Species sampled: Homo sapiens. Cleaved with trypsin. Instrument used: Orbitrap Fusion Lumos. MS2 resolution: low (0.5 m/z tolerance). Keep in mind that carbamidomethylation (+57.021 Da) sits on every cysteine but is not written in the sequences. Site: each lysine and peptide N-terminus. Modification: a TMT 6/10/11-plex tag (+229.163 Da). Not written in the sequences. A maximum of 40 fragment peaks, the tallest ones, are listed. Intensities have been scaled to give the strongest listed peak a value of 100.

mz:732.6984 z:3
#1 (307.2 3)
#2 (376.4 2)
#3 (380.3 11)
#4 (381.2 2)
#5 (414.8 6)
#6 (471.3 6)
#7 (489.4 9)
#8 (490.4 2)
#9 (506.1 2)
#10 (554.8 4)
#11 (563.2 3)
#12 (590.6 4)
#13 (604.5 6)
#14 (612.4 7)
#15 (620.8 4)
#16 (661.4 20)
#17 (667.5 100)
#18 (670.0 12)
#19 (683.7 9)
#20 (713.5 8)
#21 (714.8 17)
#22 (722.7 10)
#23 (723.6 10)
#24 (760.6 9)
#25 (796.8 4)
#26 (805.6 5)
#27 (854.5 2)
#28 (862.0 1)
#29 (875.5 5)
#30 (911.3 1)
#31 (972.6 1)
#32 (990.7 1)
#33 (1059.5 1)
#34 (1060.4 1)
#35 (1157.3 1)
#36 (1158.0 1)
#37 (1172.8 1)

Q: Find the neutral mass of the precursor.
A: The value is 2195.073 Da, the product of (m/z − 1.00728) and 3.

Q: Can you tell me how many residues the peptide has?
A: Its length is 13 residues.

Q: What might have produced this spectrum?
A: GKDS[+79.9663]LS[+79.9663]DDGVDLK
ID confidence: 99%

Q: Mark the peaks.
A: 376.4 -> y_1, 380.3 -> b_3++, 414.8 -> b_4-H3PO4++, 489.4 -> y_2, 490.4 -> y_2 iso1, 554.8 -> b_6-H3PO4++, 604.5 -> y_3, 612.4 -> b_7-H3PO4++, 661.4 -> b_7++, 670.0 -> b_8-H3PO4++, 760.6 -> y_5, 796.8 -> b_10++, 805.6 -> b_11-H3PO4++, 875.5 -> y_6, 1172.8 -> y_9-H3PO4

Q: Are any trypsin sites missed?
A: Missed cleavages: 1; C-terminal to K2.

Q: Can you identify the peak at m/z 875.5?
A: What appears at m/z 875.5 is y_6, namely the last 6 residues (DGVDLK), charge 1+.